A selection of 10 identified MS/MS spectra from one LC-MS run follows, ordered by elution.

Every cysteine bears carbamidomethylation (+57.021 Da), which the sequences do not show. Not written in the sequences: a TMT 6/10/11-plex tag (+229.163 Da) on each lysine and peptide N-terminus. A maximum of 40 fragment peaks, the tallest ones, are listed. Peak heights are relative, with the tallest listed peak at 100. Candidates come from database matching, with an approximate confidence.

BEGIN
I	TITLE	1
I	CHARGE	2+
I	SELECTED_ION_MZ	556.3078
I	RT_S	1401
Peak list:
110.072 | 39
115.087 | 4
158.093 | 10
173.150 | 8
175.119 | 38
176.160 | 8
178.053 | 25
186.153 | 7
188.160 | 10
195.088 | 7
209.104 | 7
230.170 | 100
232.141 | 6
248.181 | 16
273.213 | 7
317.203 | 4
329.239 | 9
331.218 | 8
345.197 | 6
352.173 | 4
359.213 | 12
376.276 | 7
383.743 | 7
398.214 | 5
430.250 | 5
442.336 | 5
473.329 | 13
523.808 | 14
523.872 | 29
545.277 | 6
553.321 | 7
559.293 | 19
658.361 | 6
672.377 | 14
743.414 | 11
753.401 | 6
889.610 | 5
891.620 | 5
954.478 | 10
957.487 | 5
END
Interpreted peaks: 110.072 immonium H; 158.093 y1-NH3; 175.119 y1; 230.170 whole tag; 232.141 y2; 331.218 a1; 352.173 y3-NH3; 359.213 b1; 430.250 b2; 553.321 y5; 559.293 b3; 672.377 b4; 743.414 b5; 753.401 y7
Likeliest peptide: EAELAHGR
Confidence in the match: very high, 98%
Competing matches: nothing close
Modified residues: only the fixed ones; Matched intensity: 54%; Bond coverage: 7 of 7

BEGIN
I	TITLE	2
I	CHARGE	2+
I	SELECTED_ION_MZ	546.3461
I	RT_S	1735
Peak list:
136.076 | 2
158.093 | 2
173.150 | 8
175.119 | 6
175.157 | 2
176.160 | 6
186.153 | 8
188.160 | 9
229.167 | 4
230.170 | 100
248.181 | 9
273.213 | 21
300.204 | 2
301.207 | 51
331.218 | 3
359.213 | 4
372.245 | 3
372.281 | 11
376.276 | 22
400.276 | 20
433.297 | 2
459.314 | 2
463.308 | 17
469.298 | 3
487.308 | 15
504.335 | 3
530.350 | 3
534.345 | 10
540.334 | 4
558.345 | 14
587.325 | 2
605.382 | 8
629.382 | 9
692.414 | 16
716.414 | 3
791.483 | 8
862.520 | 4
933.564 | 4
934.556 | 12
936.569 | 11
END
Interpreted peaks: 230.170 whole tag; 273.213 a1; 301.207 b1; 372.245 b2; 376.276 y1; 463.308 y2; 530.350 a4; 534.345 y3; 540.334 b4-H2O; 558.345 b4; 629.382 b5; 716.414 b6; 791.483 y6
Likeliest peptide: AAVSASK
Confidence in the match: high, 95%
Competing matches: nothing close
Modified residues: only the fixed ones; Matched intensity: 60%; Bond coverage: 5 of 6

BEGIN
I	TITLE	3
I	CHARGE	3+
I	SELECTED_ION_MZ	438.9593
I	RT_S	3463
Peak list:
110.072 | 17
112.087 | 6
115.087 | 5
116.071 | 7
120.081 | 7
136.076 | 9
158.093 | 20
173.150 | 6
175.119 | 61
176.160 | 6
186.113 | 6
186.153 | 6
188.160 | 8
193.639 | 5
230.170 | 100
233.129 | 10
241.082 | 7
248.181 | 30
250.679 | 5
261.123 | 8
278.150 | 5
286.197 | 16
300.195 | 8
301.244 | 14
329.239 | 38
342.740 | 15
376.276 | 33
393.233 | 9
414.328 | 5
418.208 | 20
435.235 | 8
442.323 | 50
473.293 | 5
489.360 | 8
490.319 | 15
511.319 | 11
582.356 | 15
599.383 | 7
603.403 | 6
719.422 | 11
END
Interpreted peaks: 112.087 immonium R-NH3; 193.639 b1++; 230.170 whole tag; 300.195 b4++; 376.276 y1; 473.293 y2-NH3; 490.319 y2; 511.319 b3-NH3; 582.356 b4-NH3; 599.383 b4; 603.403 y3
Likeliest peptide: RAAALLNK
Confidence in the match: very high, 99%
Competing matches: nothing close
Modified residues: only the fixed ones; Matched intensity: 34%; Bond coverage: 5 of 7

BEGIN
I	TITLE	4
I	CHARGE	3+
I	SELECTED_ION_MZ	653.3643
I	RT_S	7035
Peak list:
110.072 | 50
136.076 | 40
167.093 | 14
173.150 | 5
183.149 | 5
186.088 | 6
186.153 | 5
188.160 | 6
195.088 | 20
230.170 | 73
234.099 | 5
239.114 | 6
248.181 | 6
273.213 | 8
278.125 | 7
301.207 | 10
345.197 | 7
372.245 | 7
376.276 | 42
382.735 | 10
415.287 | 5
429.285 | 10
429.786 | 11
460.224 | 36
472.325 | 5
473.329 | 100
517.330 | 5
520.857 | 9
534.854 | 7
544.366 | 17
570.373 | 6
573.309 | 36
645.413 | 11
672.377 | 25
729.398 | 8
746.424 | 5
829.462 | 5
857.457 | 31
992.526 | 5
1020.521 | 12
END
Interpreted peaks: 110.072 immonium H; 136.076 immonium Y; 167.093 internal-GH-CO; 186.088 internal-GQ; 195.088 internal-GH; 230.170 whole tag; 239.114 internal-HT; 345.197 b1; 376.276 y1; 382.735 y5-H2O++; 460.224 b2; 473.329 y2; 544.366 y3; 573.309 b3; 645.413 y4; 672.377 b4; 729.398 b5; 829.462 a6; 857.457 b6; 992.526 a7; 1020.521 b7
Likeliest peptide: DDLVGQYVGHTAPK
Confidence in the match: very high, 99%
Competing matches: nothing close
Modified residues: only the fixed ones; Matched intensity: 82%; Bond coverage: 11 of 13

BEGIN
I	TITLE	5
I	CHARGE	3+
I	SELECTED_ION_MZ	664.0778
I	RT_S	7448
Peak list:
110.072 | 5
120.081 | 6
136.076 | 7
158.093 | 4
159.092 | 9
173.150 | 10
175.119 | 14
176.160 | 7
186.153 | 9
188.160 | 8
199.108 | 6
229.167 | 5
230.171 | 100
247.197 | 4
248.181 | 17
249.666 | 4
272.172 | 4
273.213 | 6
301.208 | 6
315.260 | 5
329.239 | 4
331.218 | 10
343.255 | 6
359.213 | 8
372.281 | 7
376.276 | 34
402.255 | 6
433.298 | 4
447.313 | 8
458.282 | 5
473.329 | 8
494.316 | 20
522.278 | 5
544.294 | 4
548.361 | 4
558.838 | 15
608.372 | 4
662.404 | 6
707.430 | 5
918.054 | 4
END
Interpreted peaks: 230.171 whole tag; 331.218 b1; 376.276 y1; 402.255 b2; 447.313 y2; 494.316 b5++; 548.361 y3; 558.838 b6++; 608.372 b7++; 662.404 y4
Likeliest peptide: TALKDEVINTAK
Confidence in the match: very high, 99%
Competing matches: nothing close
Modified residues: only the fixed ones; Matched intensity: 52%; Bond coverage: 9 of 11

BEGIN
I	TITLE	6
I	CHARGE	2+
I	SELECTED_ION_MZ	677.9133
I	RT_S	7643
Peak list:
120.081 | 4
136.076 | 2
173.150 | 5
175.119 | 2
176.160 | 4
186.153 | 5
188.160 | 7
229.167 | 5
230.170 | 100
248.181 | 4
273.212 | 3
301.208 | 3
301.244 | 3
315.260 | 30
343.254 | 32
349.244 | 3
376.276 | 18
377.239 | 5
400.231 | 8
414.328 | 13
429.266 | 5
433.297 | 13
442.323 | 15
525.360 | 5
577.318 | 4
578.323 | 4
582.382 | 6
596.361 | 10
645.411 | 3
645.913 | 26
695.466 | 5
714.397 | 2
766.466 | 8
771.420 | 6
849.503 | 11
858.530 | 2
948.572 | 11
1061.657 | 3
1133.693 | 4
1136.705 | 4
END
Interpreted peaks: 136.076 immonium Y; 230.170 whole tag; 315.260 a1; 343.254 b1; 376.276 y1; 414.328 a2; 433.297 y2; 442.323 b2; 525.360 b3-CH4SO; 582.382 b4-CH4SO; 596.361 y3; 645.913 precursor-CH4SO++; 695.466 b5-CH4SO; 766.466 y5; 849.503 y6-CH4SO; 858.530 b6-CH4SO; 948.572 y7-CH4SO
Likeliest peptide: IVM[Oxidation]GLYGK
Confidence in the match: very high, 99%
Competing matches: nothing close
Modified residues: oxidation on M3; Matched intensity: 76%; Bond coverage: 6 of 7

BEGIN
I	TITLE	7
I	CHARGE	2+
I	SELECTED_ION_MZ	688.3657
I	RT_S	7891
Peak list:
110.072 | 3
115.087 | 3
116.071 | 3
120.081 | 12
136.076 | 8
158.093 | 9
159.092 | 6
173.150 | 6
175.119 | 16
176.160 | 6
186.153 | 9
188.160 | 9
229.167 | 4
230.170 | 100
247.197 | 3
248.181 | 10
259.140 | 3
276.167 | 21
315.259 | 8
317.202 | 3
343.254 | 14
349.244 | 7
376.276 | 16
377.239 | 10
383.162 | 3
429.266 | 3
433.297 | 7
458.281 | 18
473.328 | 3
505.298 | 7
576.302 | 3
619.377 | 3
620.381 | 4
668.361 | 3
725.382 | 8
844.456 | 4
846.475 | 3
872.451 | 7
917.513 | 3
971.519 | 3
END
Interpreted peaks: 120.081 immonium F; 136.076 immonium Y; 158.093 y1-NH3; 175.119 y1; 230.170 whole tag; 259.140 y2-NH3; 276.167 y2; 349.244 a1; 377.239 b1; 505.298 b2; 668.361 b3; 725.382 b4; 844.456 a5; 872.451 b5; 971.519 b6
Likeliest peptide: FQYGFVETR
Confidence in the match: very high, 99%
Competing matches: nothing close
Modified residues: only the fixed ones; Matched intensity: 59%; Bond coverage: 8 of 8

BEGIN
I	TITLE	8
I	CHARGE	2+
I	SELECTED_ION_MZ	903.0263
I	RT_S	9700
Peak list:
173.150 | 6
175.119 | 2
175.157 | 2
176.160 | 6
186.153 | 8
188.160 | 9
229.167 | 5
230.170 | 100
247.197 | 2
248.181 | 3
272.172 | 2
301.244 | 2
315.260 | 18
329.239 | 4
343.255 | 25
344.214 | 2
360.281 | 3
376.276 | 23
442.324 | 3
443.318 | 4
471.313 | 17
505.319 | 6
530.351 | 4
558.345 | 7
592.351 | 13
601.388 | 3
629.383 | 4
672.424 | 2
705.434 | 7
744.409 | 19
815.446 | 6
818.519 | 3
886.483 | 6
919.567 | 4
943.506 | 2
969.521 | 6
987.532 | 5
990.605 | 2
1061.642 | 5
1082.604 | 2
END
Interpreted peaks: 230.170 whole tag; 315.260 a1; 343.255 b1; 376.276 y1; 443.318 a2; 471.313 b2; 505.319 y2; 530.351 a3; 558.345 b3; 592.351 y3; 601.388 a4; 629.383 b4; 705.434 y4; 744.409 b5; 815.446 b6; 818.519 y5; 886.483 b7; 919.567 y6; 969.521 b8-H2O; 987.532 b8; 990.605 y7; 1061.642 y8; 1082.604 b9-H2O
Likeliest peptide: LQSADAATILSEK
Confidence in the match: very high, 99%
Competing matches: nothing close
Modified residues: only the fixed ones; Matched intensity: 83%; Bond coverage: 12 of 12

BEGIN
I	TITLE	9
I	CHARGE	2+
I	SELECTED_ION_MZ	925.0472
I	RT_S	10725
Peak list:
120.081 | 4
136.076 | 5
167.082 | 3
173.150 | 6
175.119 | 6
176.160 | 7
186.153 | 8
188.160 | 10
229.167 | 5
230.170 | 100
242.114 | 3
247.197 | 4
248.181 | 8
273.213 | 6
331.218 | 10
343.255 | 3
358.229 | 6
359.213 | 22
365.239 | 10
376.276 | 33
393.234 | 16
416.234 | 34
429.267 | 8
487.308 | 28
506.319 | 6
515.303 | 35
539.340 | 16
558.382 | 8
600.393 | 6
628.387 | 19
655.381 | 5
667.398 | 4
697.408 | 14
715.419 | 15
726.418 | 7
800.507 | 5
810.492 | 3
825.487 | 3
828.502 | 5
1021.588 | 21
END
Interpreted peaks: 136.076 immonium Y; 230.170 whole tag; 242.114 internal-PSG; 331.218 a1; 359.213 b1; 376.276 y1; 416.234 b2; 487.308 a3; 515.303 b3; 539.340 y2; 600.393 a4; 628.387 b4; 667.398 y3; 697.408 b5-H2O; 715.419 b5; 800.507 a6; 810.492 b6-H2O; 828.502 b6; 1021.588 y7
Likeliest peptide: EGVISLPSGLQYK
Confidence in the match: very high, 99%
Competing matches: nothing close
Modified residues: only the fixed ones; Matched intensity: 73%; Bond coverage: 9 of 12

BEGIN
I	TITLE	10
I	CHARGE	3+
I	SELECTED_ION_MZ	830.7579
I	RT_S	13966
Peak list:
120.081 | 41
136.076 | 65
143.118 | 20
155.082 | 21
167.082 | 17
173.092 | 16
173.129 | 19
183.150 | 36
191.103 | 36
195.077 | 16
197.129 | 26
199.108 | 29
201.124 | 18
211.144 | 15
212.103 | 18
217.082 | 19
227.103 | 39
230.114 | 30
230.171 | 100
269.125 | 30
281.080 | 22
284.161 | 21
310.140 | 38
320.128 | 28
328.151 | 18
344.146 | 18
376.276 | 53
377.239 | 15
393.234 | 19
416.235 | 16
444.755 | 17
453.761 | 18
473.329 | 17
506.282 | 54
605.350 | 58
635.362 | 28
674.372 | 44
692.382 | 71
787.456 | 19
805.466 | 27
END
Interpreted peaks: 120.081 immonium F; 136.076 immonium Y; 173.092 y2-H2O; 191.103 y2; 230.171 whole tag; 310.140 internal-PET-H2O; 320.128 y3-H2O; 328.151 internal-PET; 377.239 b1; 506.282 b2; 605.350 b3; 674.372 b4-H2O; 692.382 b4; 787.456 b5-H2O; 805.466 b5
Likeliest peptide: FEVSITQLPETIDVTSYM[Oxidation]TA
Confidence in the match: high, 90%
Competing matches: nothing close
Modified residues: oxidation on M18; Matched intensity: 52%; Bond coverage: 6 of 19

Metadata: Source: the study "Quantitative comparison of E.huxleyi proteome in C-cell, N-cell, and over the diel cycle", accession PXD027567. Taxon: Emiliania huxleyi. Protease used: trypsin. Acquired on Q Exactive HF with HCD.